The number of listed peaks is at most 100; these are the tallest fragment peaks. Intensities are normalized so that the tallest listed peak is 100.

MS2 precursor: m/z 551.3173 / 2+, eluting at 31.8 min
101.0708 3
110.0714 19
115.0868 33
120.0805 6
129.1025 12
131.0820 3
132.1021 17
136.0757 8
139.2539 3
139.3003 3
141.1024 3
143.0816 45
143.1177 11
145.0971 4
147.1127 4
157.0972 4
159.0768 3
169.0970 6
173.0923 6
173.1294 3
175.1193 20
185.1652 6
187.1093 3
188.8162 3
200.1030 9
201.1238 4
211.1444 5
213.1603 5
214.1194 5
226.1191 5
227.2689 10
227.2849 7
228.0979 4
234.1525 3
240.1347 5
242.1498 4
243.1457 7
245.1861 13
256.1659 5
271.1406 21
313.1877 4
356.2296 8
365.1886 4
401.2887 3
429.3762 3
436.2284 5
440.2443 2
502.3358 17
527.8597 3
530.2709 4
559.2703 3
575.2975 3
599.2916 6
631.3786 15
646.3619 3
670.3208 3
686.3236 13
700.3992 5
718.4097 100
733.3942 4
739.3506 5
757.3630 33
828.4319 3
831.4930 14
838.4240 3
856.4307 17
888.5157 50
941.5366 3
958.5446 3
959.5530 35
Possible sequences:
#1 AAAGISETLLR (99%)
Elemental formula: C47H84N14O16; Error: +1.0 ppm; Backbone bonds with an ion: 8 of 10; Observed mass: 1100.620 Da
Ions assigned: 115.0868: a2; 143.0816: b2; 173.1294: internal IS-CO; 175.1193: y1; 200.1030: internal AAG; 201.1238: internal IS; 214.1194: b3; 242.1498: internal AGI; 243.1457: a4; 271.1406: b4; 313.1877: internal AAGI; 401.2887: y3; 502.3358: y4; 631.3786: y5; 700.3992: y6-H2O; 718.4097: y6; 831.4930: y7; 888.5157: y8; 941.5366: y9-H2O; 959.5530: y9

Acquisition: The sample was digested using trypsin. Precursors were fragmented using HCD.